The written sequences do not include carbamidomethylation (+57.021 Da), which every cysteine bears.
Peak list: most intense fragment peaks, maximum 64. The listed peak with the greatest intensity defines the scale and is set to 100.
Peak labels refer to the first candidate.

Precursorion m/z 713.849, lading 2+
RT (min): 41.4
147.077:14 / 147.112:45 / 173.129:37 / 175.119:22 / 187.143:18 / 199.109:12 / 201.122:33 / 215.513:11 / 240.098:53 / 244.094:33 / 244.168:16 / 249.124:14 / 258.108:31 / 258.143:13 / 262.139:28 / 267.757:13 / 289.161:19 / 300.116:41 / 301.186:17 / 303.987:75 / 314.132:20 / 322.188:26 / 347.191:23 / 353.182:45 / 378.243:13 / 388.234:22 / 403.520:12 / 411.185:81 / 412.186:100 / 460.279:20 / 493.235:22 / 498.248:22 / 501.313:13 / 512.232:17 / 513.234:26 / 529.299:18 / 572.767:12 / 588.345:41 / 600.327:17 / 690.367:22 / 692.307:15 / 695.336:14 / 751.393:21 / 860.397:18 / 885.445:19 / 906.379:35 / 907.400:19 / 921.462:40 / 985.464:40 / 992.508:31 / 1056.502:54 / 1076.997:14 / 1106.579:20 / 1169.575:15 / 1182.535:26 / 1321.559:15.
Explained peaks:
147.112	y1 +K
347.191	y3 +AE
460.279	y4 +L
751.393	y6 +QY
985.464	y8 +SM[Oxidation]
493.235	y8++
1056.502	y9 +A
1169.575	y10 +L
258.108	b2 +EQ
258.143	y2-H2O
921.462	y8-CH4SO
240.098	b2-H2O
353.182	b3-H2O
512.232	b5-NH3
Plausible peptides:
1) EQLASM[Oxidation]QYLAEK, near certain
Modifications: oxidation on M6
Monoisotopic mass: 1425.6810 Da
Matched intensity: 29%
Bonds covered: 7 of 11
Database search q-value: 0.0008
Order not fixed by the main ion series: E1-Q2, S5-M6, Q7-Y8, A10-E11

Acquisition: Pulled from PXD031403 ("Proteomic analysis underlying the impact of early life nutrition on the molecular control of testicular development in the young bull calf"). Species sampled: Bos taurus. Recorded for this sample: material: testes parenchyma. Proteins were digested with trypsin. Data were collected with HCD fragmentation on Q Exactive.